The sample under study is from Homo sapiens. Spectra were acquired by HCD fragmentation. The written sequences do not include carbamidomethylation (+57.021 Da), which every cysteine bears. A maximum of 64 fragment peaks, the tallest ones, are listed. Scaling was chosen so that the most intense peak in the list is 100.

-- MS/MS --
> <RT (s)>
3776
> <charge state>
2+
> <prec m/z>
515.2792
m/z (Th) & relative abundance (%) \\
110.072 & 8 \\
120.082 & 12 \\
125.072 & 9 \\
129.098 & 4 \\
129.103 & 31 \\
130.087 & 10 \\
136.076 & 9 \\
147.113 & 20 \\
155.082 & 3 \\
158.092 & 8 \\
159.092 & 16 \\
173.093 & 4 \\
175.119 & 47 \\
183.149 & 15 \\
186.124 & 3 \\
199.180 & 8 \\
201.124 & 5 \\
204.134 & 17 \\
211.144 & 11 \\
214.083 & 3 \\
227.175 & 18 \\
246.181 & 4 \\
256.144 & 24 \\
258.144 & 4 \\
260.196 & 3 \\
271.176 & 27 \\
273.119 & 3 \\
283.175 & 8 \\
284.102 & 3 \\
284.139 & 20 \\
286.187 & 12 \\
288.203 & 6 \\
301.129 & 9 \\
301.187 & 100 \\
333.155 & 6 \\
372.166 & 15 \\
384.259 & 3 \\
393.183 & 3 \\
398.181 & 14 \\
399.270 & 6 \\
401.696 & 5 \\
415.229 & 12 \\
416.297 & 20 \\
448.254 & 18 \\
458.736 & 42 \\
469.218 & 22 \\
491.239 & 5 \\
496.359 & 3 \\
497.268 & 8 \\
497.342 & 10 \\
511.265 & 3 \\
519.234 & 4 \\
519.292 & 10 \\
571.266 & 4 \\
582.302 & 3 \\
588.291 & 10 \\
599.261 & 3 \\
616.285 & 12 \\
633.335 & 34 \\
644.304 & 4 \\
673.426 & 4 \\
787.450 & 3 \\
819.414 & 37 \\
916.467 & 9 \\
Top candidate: LPWNAFPGK [0.70] / IPWNAFPGK [0.30]
The sequence fits with Ile and with Leu.
Peak identities for the leading candidate: 120.082 -> immonium F, 129.103 -> y1-18, 130.087 -> y1-17, 147.113 -> y1, 155.082 -> int(PG), 159.092 -> immonium W, 183.149 -> a2, 186.124 -> y2-18, 204.134 -> y2, 211.144 -> b2, 256.144 -> int(PW-28), 283.175 -> y3-18, 284.139 -> int(PW), 301.129 -> int(WN), 301.187 -> y3, 333.155 -> int(NAF), 372.166 -> int(WNA), 398.181 -> int(PWN), 401.696 -> y7-17^2, 448.254 -> y4, 458.736 -> y8^2, 469.218 -> int(PWNA), 511.265 -> b4, 519.234 -> int(WNAF), 519.292 -> y5, 582.302 -> b5, 616.285 -> int(PWNAF), 633.335 -> y6, 819.414 -> y7, 916.467 -> y8